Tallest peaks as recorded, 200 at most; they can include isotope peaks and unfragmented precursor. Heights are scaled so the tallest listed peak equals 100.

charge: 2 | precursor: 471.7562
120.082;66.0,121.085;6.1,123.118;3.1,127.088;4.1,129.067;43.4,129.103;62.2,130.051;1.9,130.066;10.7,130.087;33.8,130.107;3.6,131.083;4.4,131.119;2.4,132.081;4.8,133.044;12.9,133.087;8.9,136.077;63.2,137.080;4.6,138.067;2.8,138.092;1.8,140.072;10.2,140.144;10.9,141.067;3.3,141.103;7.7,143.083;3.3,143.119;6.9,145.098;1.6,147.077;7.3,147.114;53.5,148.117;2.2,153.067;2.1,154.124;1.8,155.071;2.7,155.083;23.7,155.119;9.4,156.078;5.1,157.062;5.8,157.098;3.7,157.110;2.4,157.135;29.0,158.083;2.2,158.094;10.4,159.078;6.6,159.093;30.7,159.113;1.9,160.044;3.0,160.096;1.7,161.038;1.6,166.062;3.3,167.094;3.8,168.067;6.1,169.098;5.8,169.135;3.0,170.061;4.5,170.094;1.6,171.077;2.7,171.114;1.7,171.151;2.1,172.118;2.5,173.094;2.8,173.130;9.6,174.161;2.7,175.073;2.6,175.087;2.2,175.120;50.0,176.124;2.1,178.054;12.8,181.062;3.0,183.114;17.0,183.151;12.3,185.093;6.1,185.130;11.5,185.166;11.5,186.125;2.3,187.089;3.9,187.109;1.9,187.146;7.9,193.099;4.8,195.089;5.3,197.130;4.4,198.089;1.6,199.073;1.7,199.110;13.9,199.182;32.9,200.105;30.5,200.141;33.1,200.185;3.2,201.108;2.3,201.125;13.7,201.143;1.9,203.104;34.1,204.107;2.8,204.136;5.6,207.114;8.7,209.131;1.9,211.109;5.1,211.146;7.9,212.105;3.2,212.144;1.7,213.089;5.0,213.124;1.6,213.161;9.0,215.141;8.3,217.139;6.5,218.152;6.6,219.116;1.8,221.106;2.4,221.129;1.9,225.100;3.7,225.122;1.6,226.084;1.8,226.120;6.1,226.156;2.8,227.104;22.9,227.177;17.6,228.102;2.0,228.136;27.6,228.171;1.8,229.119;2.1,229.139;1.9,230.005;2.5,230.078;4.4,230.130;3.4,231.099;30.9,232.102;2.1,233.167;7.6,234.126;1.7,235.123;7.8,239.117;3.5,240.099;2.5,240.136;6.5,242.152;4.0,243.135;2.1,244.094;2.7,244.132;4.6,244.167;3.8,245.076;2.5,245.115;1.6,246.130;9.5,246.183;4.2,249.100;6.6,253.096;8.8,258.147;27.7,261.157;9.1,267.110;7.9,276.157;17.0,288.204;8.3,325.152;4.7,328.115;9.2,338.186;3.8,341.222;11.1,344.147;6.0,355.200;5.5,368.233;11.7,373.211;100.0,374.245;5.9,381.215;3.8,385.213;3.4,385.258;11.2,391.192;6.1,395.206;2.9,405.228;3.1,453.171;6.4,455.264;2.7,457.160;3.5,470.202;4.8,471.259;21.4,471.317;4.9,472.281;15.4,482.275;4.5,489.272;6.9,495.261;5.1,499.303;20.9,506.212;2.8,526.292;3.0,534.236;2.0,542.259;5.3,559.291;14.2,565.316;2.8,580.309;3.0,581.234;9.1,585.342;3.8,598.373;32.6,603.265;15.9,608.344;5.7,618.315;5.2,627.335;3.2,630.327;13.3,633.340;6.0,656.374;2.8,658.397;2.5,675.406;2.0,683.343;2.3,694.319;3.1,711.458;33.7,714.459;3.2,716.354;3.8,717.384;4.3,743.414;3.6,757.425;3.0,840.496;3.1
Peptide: GAAIAWPEK
Est. probability: 99%
Modified residues: none
Theoretical neutral mass: 941.4971 Da
Bond coverage: 7 of 8
Source protein: Calmodulin-regulated spectrin-associated protein 1 (CAMSAP1, Q5T5Y3)
Location: 456-464
Protein's organism: Homo sapiens
Observed mass: 941.498 Da
Labelled peaks: 129.067 is b2, 129.103 is y1-H2O, 130.087 is y1-NH3, 147.114 is y1, 148.117 is y1+i, 159.093 is imm(W), 160.096 is imm(W)+i, 200.105 is b3, 201.108 is b3+i, 258.147 is y2-H2O, 276.157 is y2, 355.200 is y3-H2O, 373.211 is y3, 559.291 is y4, 630.327 is y5, 743.414 is y6

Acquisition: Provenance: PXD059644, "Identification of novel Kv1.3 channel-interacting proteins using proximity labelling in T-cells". Organism of origin: Homo sapiens. Experimental condition: strain: Jurkat clone E6-1; material: cells; medium: RPMI-1640 with 10% FBS. Digestion enzyme: trypsin. The mass spectrometer used for acquisition was Q Exactive. Fragment peaks have been charge-reduced to 1+ wherever their charge could be determined.